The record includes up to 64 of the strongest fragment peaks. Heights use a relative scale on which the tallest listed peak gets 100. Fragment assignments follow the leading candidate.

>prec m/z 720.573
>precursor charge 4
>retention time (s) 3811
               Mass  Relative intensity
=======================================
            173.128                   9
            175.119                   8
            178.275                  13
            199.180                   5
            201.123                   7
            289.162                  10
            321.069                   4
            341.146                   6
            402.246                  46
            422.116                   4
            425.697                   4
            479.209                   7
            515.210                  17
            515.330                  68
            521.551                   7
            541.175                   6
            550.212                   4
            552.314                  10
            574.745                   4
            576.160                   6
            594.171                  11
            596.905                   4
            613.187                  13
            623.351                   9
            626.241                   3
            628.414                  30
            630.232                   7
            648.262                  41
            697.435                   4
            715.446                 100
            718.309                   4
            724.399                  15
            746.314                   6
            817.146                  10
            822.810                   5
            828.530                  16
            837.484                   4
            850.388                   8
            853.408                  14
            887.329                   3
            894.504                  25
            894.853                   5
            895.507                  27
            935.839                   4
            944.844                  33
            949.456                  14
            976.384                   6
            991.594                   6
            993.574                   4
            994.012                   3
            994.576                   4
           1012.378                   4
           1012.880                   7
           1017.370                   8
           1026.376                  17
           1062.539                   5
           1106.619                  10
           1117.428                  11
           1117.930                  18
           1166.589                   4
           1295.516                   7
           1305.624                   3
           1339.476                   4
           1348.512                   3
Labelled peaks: 175.119 y1, 289.162 y2, 402.246 y3, 515.330 y4, 628.414 y5, 715.446 y6, 828.530 y7, 991.594 y8, 1106.619 y9, 321.069 b2, 422.116 b3, 550.212 b4, 574.745 b9(2+), 1295.516 b10, 648.262 b10(2+), 822.810 b13(2+), 887.329 b14(2+), 944.844 b15(2+), 630.232 b15(3+), 1026.376 b16(2+), 697.435 y6-H2O, 935.839 b15-H2O(2+), 1017.370 b16-H2O(2+), 1117.428 b18-H2O(2+), 1117.930 b18-NH3(2+), 173.128 internal LS-CO, 201.123 internal LS, 594.171 internal PC[Trioxidation]TED, 746.314 internal PESERM[Oxidation]
Top candidate: C[Carbamidomethyl]C[Carbamidomethyl]TKPESERM[Oxidation]PC[Trioxidation]TEDYLSLILNR - 0.85
Formula: C116H191N33O44S4; Bonds covered: 15 of 22; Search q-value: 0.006; Taxon: Bos taurus; Observed mass: 2878.263 Da; Order not fixed by the main ion series: P5-R9, P11-T13

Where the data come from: Taxon: Saccharomyces cerevisiae. Peptides were generated by digestion with trypsin. For these measurements the instrument was Orbitrap Fusion Lumos.